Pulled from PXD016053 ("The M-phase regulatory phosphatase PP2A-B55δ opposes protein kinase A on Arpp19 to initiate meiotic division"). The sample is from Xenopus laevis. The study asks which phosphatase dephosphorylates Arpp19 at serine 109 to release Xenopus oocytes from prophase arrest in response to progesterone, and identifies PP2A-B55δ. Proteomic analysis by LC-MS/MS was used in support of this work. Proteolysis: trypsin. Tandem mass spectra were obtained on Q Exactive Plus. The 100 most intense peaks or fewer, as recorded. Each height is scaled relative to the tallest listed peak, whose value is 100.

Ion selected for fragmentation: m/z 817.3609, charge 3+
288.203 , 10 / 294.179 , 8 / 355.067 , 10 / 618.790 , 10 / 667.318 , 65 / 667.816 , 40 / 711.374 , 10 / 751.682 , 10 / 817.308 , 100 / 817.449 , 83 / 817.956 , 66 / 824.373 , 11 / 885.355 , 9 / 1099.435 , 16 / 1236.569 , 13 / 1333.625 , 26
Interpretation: EVEHTSSDMTPPEINGTDSEFK, 60%
Measured neutral mass: 2449.061 Da
Matched peaks: y2 at 294.179, y11^2 at 618.790, y12^2 at 667.318, y12^2 isotope at 667.816, b8 at 885.355, b10-18 at 1099.435, y11 at 1236.569, y12 at 1333.625